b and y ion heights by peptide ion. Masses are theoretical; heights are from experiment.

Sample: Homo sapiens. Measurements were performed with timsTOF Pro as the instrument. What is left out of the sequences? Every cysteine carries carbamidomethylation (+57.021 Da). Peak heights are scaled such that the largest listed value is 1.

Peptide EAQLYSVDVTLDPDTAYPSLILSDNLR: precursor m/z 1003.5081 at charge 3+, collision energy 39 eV
564.325,0.94 [y10^2+] 604.305,0.66 [y5] 605.293,0.53 [b5] 645.856,0.20 [y11^2+] 692.325,0.63 [b6]
717.389,0.47 [y6] 791.393,0.70 [b7] 830.473,0.78 [y7] 837.938,0.09 [y15^2+] 951.994,0.73 [y17^2+]
1005.489,0.52 [b9] 1106.536,0.81 [b10] 1127.642,1.00 [y10] 1219.620,0.47 [b11] 1290.705,0.43 [y11]

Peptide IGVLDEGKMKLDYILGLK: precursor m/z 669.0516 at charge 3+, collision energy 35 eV
317.218,0.47 [y3] 430.302,0.65 [y4] 543.386,0.50 [y5] 592.839,0.77 [b11^2+] 597.352,0.92 [y10^2+]
661.399,0.53 [y11^2+] 689.910,0.57 [y12^2+] 706.450,0.42 [y6] 731.884,0.44 [b13^2+] 754.431,0.62 [y13^2+]
811.945,0.68 [y14^2+] 812.451,0.49 [b8] 821.477,0.63 [y7] 868.487,1.00 [y15^2+] 918.021,0.52 [y16^2+]
930.021,0.43 [b17^2+] 934.561,0.69 [y8] 946.532,0.74 [y17^2+] 1062.656,0.48 [y9]

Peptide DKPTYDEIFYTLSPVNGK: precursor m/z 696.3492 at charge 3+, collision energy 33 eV
318.177,0.61 [y3] 360.664,0.59 [b6^2+] 514.298,1.00 [y5] 601.330,0.82 [y6] 687.317,0.77 [b11^2+]
714.414,0.43 [y7] 720.320,0.43 [b6] 815.462,0.39 [y8] 849.362,0.40 [b7] 962.447,0.18 [b8]
978.525,0.08 [y9] 1109.515,0.14 [b9] 1272.578,0.41 [b10]

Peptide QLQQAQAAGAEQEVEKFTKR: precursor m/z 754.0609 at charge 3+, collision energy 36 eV
498.267,0.52 [b4] 569.304,0.47 [b5] 582.822,0.51 [y9^2+] 711.373,0.47 [y12^2+] 746.891,0.41 [y13^2+]
782.410,0.80 [y14^2+] 808.468,0.29 [y6] 846.439,0.51 [y15^2+] 881.958,0.62 [y16^2+] 907.536,0.21 [y7]
928.961,0.35 [b17^2+] 945.987,0.51 [y17^2+] 1010.016,1.00 [y18^2+] 1036.579,0.21 [y8] 1364.717,0.15 [y11]